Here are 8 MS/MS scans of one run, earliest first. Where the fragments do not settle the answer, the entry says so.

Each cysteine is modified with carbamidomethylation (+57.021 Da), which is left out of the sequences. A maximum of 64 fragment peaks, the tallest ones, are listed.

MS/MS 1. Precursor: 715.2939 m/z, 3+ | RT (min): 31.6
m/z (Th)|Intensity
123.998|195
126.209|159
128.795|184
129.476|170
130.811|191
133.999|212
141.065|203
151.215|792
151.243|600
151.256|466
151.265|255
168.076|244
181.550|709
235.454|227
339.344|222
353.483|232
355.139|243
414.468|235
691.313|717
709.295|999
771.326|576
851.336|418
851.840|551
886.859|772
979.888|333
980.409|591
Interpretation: QGWACCPYRQGVCCADR (confidence 90%)
Neutral mass: 2142.860 Da
Peak labels: 709.295 p-H2O^3+ | 886.859 y14^2+ | 691.313 y11^2+ | 771.326 y12^2+ | 851.840 y13^2+ 13C | 851.336 y13^2+ | 979.888 y15^2+ | 168.076 b2-H2O | 355.139 b3-NH3

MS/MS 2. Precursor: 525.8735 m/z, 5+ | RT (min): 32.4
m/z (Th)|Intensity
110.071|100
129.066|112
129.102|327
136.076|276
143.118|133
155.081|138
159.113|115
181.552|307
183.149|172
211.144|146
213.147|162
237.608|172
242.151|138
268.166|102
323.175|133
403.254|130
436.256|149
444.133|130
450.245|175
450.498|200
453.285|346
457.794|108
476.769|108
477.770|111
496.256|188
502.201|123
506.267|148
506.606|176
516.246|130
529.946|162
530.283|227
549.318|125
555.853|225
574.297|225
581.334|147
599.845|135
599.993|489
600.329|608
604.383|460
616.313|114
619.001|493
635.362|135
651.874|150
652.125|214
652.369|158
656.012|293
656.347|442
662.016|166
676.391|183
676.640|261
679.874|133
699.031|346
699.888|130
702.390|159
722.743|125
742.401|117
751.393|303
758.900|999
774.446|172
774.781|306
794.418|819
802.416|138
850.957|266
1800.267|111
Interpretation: AGLGGGTQEGPLAGTYKDHLKEAQAR (confidence 99%)
Neutral mass: 2624.331 Da
Peak labels: 758.900 y13^2+ | 794.418 y14^2+ | 600.329 y16^3+ 13C | 619.001 y17^3+ | 599.993 y16^3+ | 751.393 b23^3+ | 136.076 imm Y | 850.957 y15^2+ | 530.283 y14^3+ 13C | 574.297 y5 | 496.256 b7-H2O | 506.606 y13^3+ 13C | 662.016 y18^3+ | 529.946 y14^3+ | 702.390 y6 | 506.267 y13^3+ | 242.151 b3 | 129.066 b2 | 476.769 y8^2+ | 268.166 internal-GPL | 110.071 imm H

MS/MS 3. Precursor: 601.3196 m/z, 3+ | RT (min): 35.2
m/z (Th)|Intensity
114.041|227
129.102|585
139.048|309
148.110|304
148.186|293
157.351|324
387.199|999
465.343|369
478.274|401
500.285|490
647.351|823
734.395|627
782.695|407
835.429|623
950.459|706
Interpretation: KLGKNPDVDTSFLPDR (confidence 90%)
Neutral mass: 1800.937 Da
Peak labels: 387.199 y3 | 647.351 y5 | 950.459 y8 | 734.395 y6 | 835.429 y7 | 500.285 y4

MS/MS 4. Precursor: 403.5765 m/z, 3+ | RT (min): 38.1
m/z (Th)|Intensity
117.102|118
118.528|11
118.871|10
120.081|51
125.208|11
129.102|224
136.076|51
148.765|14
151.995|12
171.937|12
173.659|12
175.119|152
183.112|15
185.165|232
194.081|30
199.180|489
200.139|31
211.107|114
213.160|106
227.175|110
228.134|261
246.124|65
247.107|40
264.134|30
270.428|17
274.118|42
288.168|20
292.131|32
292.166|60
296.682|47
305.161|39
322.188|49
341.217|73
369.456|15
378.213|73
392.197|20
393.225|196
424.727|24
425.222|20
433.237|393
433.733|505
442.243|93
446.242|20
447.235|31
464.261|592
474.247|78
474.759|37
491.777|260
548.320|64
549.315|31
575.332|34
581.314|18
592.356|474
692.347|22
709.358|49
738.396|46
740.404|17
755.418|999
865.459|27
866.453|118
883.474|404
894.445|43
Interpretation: LLVQYKAAFR (confidence 99%)
Neutral mass: 1207.708 Da
Peak labels: 755.418 y6 | 464.261 y4 | 433.733 y7-NH3^2+ | 199.180 a2 | 592.356 y5 | 883.474 y7 | 228.134 internal-VQ | 491.777 y8^2+ | 185.165 internal-LV-CO | 393.225 y3 | 175.119 y1 | 866.453 y7-NH3 | 227.175 b2 | 213.160 internal-LV | 442.243 y7^2+ | 341.217 internal-LVQ | 378.213 y6^2+ | 548.320 y9^2+ | 292.166 internal-YK | 136.076 imm Y | 120.081 imm F | 322.188 y2 | 296.682 y5^2+ | 738.396 y6-NH3 | 305.161 y2-NH3 | 575.332 y5-NH3 | 292.131 internal-QY | 447.235 y4-NH3 | 200.139 internal-KA | 264.134 internal-QY-CO | 288.168 y5-NH3^2+

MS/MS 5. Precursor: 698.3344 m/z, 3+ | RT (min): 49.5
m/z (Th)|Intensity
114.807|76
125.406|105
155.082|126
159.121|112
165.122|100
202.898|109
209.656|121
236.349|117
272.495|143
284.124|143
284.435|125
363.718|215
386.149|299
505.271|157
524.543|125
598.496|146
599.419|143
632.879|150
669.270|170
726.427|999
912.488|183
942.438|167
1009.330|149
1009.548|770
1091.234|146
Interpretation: GPDGVCIPCQPGEPGQLVGR (confidence 60%)
Neutral mass: 2091.981 Da
Peak labels: 726.427 y7 | 1009.548 y10 | 386.149 internal-PCQ | 363.718 y7^2+ | 912.488 y9 | 669.270 internal-PCQPGE | 505.271 y10^2+ | 284.124 internal-PGE | 155.082 b2

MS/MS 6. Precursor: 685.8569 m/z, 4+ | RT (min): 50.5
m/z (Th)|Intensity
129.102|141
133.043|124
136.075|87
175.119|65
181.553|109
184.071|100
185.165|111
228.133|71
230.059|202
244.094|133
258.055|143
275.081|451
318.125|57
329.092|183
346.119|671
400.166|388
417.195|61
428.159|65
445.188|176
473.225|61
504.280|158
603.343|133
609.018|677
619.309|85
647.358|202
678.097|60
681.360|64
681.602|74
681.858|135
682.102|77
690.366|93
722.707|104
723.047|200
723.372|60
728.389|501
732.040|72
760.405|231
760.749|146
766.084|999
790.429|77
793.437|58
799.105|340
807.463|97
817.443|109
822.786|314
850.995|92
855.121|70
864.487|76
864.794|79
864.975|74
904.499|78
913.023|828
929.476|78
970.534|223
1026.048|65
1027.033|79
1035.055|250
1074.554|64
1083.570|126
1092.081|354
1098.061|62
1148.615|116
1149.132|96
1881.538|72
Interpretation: CNAVINEDPNNKLIRELKDEVTR (confidence 99%)
Neutral mass: 2739.398 Da
Peak labels: 766.084 y19^3+ | 913.023 y15^2+ | 609.018 y15^3+ | 346.119 b3 | 728.389 y18^3+ | 275.081 b2 | 1092.081 y18^2+ | 799.105 y20^3+ | 822.786 y21^3+ | 1035.055 y17^2+ | 970.534 y16^2+ | 647.358 y16^3+ | 329.092 b3-NH3 | 445.188 b4 | 504.280 y4 | 258.055 b2-NH3 | 681.858 p-NH3^4+ 13C | 244.094 internal-NE | 1083.570 y18-NH3^2+ | 133.043 a1 | 1148.615 y19^2+ | 807.463 y13^2+ | 690.366 y17^3+ | 619.309 y5 | 904.499 y15-NH3^2+ | 682.102 p-NH3^4+ 13C2 | 864.487 y14^2+ | 681.602 p-NH3^4+ | 228.133 internal-IN | 1026.048 y17-H2O^2+ | 428.159 b4-NH3 | 175.119 y1 | 681.360 p-H2O^4+ | 417.195 a4 | 318.125 a3

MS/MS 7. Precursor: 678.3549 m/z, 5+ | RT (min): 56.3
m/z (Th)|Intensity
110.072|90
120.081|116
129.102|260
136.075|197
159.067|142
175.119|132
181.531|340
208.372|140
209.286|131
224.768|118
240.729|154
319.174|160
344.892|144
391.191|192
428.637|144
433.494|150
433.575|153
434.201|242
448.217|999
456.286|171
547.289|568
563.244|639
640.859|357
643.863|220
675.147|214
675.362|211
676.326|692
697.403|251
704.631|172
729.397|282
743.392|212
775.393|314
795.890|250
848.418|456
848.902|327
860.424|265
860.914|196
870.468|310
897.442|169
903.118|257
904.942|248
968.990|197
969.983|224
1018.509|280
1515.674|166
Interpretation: KLAQLQVAYHQLFQEYDNHIKSSVVGSER (confidence 90%)
Neutral mass: 3386.738 Da
Peak labels: 448.217 y4 | 547.289 y5 | 640.859 b11^2+ | 860.424 y15^2+ | 697.403 b12^2+ | 795.890 y14^2+ | 136.075 imm Y | 391.191 y3 | 175.119 y1 | 120.081 imm F | 110.072 imm H

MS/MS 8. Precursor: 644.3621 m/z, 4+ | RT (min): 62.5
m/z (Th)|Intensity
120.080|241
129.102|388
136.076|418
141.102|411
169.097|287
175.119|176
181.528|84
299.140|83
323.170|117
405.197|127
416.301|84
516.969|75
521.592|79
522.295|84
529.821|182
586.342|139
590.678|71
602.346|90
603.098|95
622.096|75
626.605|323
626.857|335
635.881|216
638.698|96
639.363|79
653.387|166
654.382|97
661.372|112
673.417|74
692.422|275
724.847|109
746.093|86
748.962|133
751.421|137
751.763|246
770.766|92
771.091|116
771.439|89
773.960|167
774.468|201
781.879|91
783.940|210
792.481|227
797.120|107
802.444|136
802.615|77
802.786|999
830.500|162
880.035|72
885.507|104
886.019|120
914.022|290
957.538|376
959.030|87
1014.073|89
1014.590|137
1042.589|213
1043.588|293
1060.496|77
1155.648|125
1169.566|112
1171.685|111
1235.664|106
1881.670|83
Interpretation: APPGPAGLSGGESLLVKQIEEQIKR (confidence 99%)
Neutral mass: 2573.419 Da
Peak labels: 802.786 y23^3+ | 141.102 a2 | 957.538 y17^2+ | 626.857 y24^4+ 13C | 626.605 y24^4+ | 1043.588 y8 | 914.022 y16^2+ | 169.097 b2 | 692.422 y11^2+ | 792.481 y13^2+ | 635.881 y10^2+ | 1042.589 y19^2+ | 175.119 y1 | 586.342 y9^2+ | 751.421 y21^3+ | 802.444 y6 | 748.962 y12^2+ | 323.170 b4 | 661.372 b8 | 1171.685 y9 | 885.507 y15^2+ | 638.698 y17^3+ | 1014.073 y18^2+ | 522.295 y8^2+ | 416.301 y3 | 1060.496 b13-H2O | 590.678 y15^3+

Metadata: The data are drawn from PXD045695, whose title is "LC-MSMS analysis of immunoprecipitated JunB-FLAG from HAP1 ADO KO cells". The analysed material came from Homo sapiens. Sample conditions: strain: HAP1; material: cells; genotype: ADO knockout, transfected with JUNB-FLAG plasmid; health: chronic myelogenous leukemia derived cell line; treatment: non-targeting control siRNA; dose: 25 nM siRNA; medium: IMDM; extract: JUNB-FLAG immunoprecipitation (Flag-Trap), Arg-C digest. The instrument in this experiment was Orbitrap Eclipse; ions were fragmented by HCD.